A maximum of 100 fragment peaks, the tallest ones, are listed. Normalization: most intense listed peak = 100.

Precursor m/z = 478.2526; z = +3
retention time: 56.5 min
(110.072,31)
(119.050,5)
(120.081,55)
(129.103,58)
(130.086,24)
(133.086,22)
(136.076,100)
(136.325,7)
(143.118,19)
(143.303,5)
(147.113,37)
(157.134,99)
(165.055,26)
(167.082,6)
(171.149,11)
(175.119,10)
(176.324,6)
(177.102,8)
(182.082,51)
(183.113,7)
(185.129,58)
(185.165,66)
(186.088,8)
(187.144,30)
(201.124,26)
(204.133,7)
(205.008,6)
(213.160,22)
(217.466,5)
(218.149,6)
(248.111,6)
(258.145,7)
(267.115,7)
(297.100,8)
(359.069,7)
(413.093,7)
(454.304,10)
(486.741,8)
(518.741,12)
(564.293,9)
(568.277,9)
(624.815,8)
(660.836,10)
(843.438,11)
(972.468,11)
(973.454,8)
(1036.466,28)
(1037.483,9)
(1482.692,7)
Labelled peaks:
147.113  y1 +K
564.293  y4 +NM[Oxidation]R
1036.466  y8
518.741  y8^2+
568.277  y9^2+ +V
624.815  y10^2+ +I
185.129  b2 +IA
129.103  y1-H2O
130.086  y1-NH3
843.438  y7-CH4SO
486.741  y8-CH4SO^2+
157.134  a2
Candidates, best first:
1. IAIVEDDINM[Oxidation]RK (fairly confident)
Molecular formula: C60H105N17O21S | Precursor mass error: -2.2 ppm | Bond coverage: 5 of 11 | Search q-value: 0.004 | Source protein: Transcriptional regulatory protein FlgR (flgR, O25408) | Taxon: Helicobacter pylori | Order not shown by the fragments: I1-A2, E5-I8, N9-R11

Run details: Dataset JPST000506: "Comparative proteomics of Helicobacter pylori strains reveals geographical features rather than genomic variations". Bacterial cell lysates digested with trypsin, with phosphopeptide analysis; LC-MS/MS on Q Exactive and TripleTOF 5600 instruments. Proteins were proteolysed with trypsin.